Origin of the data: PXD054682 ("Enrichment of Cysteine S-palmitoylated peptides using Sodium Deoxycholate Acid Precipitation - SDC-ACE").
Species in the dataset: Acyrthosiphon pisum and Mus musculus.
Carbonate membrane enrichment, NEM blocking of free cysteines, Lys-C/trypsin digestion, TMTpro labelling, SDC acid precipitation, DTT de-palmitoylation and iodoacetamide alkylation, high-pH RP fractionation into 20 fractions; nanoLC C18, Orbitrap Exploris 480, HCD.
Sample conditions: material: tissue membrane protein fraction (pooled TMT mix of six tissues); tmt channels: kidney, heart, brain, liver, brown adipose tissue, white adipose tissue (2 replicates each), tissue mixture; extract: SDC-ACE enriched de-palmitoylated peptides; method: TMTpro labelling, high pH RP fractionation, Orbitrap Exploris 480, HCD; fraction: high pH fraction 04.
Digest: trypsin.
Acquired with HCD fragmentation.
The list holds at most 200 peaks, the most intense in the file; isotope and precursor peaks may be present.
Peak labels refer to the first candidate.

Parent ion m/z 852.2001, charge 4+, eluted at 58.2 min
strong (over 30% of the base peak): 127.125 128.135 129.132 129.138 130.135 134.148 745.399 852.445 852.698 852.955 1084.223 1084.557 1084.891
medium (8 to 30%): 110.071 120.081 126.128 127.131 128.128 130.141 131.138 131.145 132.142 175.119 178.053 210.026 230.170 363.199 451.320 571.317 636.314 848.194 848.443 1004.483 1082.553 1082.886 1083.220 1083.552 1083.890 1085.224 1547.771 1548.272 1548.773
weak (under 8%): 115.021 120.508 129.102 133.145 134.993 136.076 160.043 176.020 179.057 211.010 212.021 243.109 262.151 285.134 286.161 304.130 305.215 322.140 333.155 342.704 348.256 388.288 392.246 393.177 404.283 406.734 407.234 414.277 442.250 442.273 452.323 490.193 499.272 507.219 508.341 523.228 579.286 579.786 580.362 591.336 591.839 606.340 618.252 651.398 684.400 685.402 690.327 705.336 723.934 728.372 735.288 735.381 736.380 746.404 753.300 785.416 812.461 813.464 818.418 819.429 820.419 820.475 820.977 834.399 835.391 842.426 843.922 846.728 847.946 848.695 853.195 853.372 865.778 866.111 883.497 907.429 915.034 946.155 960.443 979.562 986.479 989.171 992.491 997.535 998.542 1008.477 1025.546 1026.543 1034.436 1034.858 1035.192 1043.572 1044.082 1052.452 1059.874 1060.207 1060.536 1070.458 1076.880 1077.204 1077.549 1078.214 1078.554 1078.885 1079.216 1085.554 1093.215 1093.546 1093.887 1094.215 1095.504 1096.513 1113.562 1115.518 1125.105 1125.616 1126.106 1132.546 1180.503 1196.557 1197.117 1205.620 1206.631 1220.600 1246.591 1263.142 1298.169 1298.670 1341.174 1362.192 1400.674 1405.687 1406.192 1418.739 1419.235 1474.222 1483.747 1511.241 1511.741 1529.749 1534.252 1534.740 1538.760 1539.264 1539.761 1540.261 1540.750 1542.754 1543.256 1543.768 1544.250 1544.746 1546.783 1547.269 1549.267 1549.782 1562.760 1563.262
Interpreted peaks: 451.32: y_1 | 580.36: y_2 | 651.40: y_3 | 591.34: y_7++ | 1043.57: y_12++ | 1125.11: y_13++ | 442.27: b_1 | 571.32: b_2 | 286.16: b_2++ | 684.40: b_3 | 342.70: b_3++ | 812.46: b_4 | 406.73: b_4++ | 883.50: b_5 | 442.25: b_5++ | 997.54: b_6 | 499.27: b_6++ | 579.29: b_7++ | 1474.22: y_19-NH3++ | 414.28: a_1 | 847.95: parent-NH3++++ | 110.07: imm H | 136.08: imm Y | 305.22: whole tag | 126.13: tag reporter | 127.13: tag reporter | 127.13: tag reporter | 128.13: tag reporter | 128.14: tag reporter | 129.13: tag reporter | 129.14: tag reporter | 130.14: tag reporter | 130.14: tag reporter | 131.14: tag reporter | 131.15: tag reporter | 132.14: tag reporter | 133.15: tag reporter | 134.15: tag reporter | 407.23: b_4++ isotope | 452.32: y_1 isotope | 579.79: b_7++ isotope | 591.84: y_7++ isotope | 685.40: b_3 isotope | 813.46: b_4 isotope | 998.54: b_6 isotope | 1044.08: y_12++ isotope | 1125.62: y_13++ isotope
Sequence: (+304.21)-HELQANC(+57.02)YEEVK(+304.21)DRC(+57.02)TLAEK(+304.21), 99%
Elemental formula: C127[13C]21H240N34[15N]6O46S2
Calculated monoisotopic mass: 3404.7638 Da
Intensity explained: 42%
Observed mass: 3404.771 Da
Stretches of unproven order: E9-D13, R14-L17